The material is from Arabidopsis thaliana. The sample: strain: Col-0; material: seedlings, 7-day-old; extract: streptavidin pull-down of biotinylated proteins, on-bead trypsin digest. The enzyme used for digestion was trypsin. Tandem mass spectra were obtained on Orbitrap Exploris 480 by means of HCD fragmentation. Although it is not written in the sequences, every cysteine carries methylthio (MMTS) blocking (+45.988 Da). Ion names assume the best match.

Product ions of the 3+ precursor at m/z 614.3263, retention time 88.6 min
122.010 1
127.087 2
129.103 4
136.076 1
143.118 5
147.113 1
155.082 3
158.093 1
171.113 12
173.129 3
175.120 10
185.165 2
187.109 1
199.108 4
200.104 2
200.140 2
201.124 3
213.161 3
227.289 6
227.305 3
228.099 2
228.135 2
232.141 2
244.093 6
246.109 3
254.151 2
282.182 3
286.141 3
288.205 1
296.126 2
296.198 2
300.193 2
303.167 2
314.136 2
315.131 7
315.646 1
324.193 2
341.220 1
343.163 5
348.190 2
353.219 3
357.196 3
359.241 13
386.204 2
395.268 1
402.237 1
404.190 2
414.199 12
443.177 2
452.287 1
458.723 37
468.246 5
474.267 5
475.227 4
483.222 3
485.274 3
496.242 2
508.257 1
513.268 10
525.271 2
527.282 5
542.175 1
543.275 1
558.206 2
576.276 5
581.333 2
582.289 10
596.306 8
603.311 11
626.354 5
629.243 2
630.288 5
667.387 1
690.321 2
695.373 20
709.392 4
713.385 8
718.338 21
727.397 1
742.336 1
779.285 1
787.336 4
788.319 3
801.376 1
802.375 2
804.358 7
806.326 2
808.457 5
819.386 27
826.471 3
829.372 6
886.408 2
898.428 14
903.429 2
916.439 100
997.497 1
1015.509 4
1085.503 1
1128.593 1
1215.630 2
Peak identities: y1 = 175.120; y2 = 288.205; y3 = 359.241; y4 = 474.267; y5 = 603.311; y6 = 718.338; y7 = 819.386; y8 = 916.439; y8 2+ = 458.723; y9 = 1015.509; y9 2+ = 508.257; y10 = 1128.593; y11 = 1215.630; b2 = 171.113; b3 = 286.141; b4 = 414.199; b5 = 513.268; b6 = 626.354; b7 = 713.385; b8 = 826.471; y1-NH3 = 158.093; y7-H2O = 801.376; y8-H2O = 898.428; y9-H2O = 997.497; b5-NH3 = 496.242; b7-H2O = 695.373; b8-H2O = 808.457; a2 = 143.118; a4 = 386.204; a5 = 485.274; internal LS-CO = 173.129; internal VL-CO = 185.165; internal PT = 199.108; internal QV-CO = 200.140; internal LS = 201.124; internal VL = 213.161; internal QV = 228.135; internal DQ = 244.093; internal VLS-H2O = 282.182; internal PTD-H2O = 296.126; internal VLS = 300.193; internal PTD = 314.136; internal ADQ = 315.131; internal QVL = 341.220; internal DQV = 343.163; internal PTDE = 443.177; internal PTDED = 558.206; internal PTDEDA = 629.243
Proposed peptide: VADQVLSIVPTDEDAIR
Confidence: near certain
Also possible: none
Mods: none; Molecular formula: C79H133N21O29; Theoretical neutral mass: 1839.9578 Da; Precursor error: -0.4 ppm; Bond coverage: 15 of 16; Precursor neutral mass: 1839.957 Da; Residues the ladder does not order: V1-A2